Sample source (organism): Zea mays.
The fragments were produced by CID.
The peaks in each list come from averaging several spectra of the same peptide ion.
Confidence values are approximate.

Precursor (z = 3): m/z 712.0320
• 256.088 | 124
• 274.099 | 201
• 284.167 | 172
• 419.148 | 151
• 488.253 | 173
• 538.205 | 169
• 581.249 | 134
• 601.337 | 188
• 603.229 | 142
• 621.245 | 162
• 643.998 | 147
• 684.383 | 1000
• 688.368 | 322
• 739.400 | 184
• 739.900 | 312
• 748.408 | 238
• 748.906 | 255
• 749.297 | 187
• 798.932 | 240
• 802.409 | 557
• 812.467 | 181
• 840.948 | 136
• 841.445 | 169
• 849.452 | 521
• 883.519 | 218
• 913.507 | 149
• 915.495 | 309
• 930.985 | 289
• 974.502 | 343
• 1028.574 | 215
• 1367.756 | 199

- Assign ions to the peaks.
  y2 +HK at 284.167, y4 +GF at 488.253, y5 +L at 601.337, y6 +S at 688.368, y7 +N at 802.409, y8 +L at 915.495, y9 +L at 1028.574, y12 +PLE at 1367.756, y12++ at 684.383, y13++ +Q at 748.408, y14++ +T at 798.932, y15++ +T at 849.452, y16++ +Y at 930.985, y17++ +S at 974.502, b3 +DAS at 274.099, b5 +YT at 538.205, y13-H2O++ at 739.400, y13-NH3++ at 739.900, y15-NH3++ at 840.948, b3-H2O at 256.088, b4-H2O at 419.148, b6-H2O at 621.245, b7-H2O at 749.297, y13++ iso1 at 748.906, y15-NH3++ iso1 at 841.445

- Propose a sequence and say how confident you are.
    DASYTTQPLELLNSLGFHK (very strong)

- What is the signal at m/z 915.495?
  The ion y8 accounts for m/z 915.495: the last 8 residues (LNSLGFHK), charge 1+.

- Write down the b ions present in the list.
  b3 and b5.

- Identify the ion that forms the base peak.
  The ion observed at m/z 684.383 is y12++. It represents the last 12 residues (PLELLNSLGFHK), charge 2+.

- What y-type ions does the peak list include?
  y2, y4, y5, y6, y7, y8, y9, y12, y13, y14, y15, y16 and y17.